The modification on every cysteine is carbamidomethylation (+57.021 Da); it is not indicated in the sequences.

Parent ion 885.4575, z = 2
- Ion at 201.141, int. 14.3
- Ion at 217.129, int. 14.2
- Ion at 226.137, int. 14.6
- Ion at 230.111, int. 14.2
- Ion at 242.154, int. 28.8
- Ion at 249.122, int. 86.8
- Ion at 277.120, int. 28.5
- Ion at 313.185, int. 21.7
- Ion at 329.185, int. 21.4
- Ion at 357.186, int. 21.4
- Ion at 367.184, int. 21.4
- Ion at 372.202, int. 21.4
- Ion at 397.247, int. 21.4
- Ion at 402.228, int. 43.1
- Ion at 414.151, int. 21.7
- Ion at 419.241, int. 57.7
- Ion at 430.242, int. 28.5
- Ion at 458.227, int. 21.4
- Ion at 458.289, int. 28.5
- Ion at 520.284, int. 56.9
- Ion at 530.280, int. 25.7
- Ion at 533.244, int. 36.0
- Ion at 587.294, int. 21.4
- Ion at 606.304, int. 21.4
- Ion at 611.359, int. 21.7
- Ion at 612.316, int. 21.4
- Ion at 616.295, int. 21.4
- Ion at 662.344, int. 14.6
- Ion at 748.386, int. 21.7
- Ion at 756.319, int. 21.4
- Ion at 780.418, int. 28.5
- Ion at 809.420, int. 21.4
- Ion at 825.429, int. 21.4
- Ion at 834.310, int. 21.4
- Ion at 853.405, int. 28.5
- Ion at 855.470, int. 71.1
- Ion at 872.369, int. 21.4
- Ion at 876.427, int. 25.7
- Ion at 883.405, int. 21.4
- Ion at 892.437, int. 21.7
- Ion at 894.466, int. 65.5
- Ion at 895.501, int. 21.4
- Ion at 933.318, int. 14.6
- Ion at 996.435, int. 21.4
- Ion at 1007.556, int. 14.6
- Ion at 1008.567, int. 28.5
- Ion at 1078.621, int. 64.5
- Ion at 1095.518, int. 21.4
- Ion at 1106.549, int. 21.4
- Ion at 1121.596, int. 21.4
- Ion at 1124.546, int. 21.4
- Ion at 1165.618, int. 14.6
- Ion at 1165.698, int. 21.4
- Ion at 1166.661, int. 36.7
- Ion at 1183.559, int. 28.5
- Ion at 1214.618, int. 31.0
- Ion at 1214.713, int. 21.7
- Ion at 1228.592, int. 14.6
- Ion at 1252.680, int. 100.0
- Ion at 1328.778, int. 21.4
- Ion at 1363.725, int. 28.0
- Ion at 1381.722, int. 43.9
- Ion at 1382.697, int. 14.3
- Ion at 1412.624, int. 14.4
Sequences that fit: {"EFIQSSAINFLTPFR": "90%"}
Mods: none; Calculated mass: 1768.9148 Da; Precursor error: -8.1 ppm; Bond coverage: 8 of 14
Marked peaks: {"249.122": "a2", "277.120": "b2", "419.241": "y3", "520.284": "y4", "894.466": "y7", "1007.556": "y8", "1078.621": "y9", "1165.618": "y10", "1252.680": "y11", "1363.725": "y12-NH3"}

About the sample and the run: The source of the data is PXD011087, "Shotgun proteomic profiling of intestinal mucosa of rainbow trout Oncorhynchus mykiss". The sample under study is from Oncorhynchus mykiss. Rainbow trout were bath-exposed to Yersinia ruckeri biotype 1 (CSF007-82) or biotype 2 (A7959-11), or mock-exposed to sterile broth, and the posterior intestinal mucosa was sampled to profile proteome changes. Pools of three fish form three biological replicates per group; these runs are the information-dependent acquisition runs at 3 days post exposure. The proteins underwent trypsin digestion. Instrument used: TripleTOF 5600.